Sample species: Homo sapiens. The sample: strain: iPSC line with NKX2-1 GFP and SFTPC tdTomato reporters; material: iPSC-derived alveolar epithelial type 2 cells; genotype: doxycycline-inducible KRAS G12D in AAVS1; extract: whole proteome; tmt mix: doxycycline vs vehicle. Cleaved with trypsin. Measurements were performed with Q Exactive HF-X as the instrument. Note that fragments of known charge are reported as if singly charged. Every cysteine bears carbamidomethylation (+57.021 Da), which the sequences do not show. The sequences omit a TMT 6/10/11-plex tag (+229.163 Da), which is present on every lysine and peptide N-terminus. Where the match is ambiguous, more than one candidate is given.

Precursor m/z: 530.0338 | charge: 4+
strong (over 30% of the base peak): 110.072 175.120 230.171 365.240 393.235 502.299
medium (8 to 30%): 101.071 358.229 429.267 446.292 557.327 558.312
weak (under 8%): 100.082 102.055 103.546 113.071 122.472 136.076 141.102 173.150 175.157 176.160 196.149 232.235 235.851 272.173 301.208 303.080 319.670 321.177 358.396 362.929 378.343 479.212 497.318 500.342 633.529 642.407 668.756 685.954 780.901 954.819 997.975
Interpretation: QAQTSQEPYHDKAR
Match confidence: 0.90
Chemical formula: C85[13C]8H147N25[15N]2O29
Calculated mass: 2116.1067 Da
Precursor mass error: -0.3 ppm
Share of listed intensity explained: 46%
Species: Homo sapiens
Observed mass: 2116.106 Da
Order not fixed by the main ion series: T4-E7, P8-A13
Fragment matches:
230.171  cleaved tag
110.072  imm. H
175.120  y1
358.229  b1
429.267  b2
101.071  imm. Q
557.327  b3
558.312  y7++
136.076  imm. Y
780.901  y11++
102.055  imm. E